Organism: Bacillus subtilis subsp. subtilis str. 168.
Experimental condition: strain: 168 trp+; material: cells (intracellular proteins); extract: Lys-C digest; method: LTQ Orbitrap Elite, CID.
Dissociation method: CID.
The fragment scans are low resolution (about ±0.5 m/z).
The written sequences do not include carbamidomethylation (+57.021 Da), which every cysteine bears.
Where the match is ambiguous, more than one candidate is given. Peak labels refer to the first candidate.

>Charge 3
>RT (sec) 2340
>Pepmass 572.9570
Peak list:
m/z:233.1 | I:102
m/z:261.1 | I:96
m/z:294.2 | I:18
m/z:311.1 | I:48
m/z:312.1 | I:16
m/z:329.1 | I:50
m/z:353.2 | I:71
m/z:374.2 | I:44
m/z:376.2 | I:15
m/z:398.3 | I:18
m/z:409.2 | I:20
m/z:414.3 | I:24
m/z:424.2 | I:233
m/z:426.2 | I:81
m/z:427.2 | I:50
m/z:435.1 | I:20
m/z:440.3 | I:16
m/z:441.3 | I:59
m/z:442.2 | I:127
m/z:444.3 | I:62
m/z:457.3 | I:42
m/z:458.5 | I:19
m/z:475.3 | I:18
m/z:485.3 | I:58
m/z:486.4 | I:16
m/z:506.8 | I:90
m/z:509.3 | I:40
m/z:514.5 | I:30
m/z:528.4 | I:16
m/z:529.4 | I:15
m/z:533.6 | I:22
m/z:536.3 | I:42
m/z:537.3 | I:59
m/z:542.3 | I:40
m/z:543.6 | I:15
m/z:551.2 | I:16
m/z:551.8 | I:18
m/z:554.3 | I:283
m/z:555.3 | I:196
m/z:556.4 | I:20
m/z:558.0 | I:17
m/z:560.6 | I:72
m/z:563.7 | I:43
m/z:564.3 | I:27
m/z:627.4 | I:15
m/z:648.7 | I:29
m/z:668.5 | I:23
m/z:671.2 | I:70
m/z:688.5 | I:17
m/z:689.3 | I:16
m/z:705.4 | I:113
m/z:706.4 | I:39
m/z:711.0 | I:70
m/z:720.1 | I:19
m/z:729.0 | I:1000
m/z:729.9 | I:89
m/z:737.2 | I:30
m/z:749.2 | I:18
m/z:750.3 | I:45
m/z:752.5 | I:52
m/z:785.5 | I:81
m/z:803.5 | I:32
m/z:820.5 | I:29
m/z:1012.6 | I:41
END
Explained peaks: 233.1 (a(2)), 261.1 (b(2)), 329.1 (y(3)-NH3), 353.2 (y(6)++), 424.2 (y(11)+++), 442.2 (y(12)-H2O+++ or y(12)-NH3+++), 506.8 (b(9)++), 509.3 (y(4)), 705.4 (y(6)), 706.4 (y(6) isotope), 729.0 (y(13)++), 785.5 (y(14)++), 820.5 (y(7)), 1012.6 (b(9))
Top hit: FIDAEHALDPVYAQK (99%)
Formula: C79H117N19O24 | Monoisotopic mass: 1715.8519 Da | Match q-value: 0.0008 | Source protein: Protein RecA (recA, P16971) | Species: Bacillus subtilis | Cleavage: one end was not made by the enzyme | Order not shown by the fragments: D3-A4, E5-L8, P10-V11, Y12-K15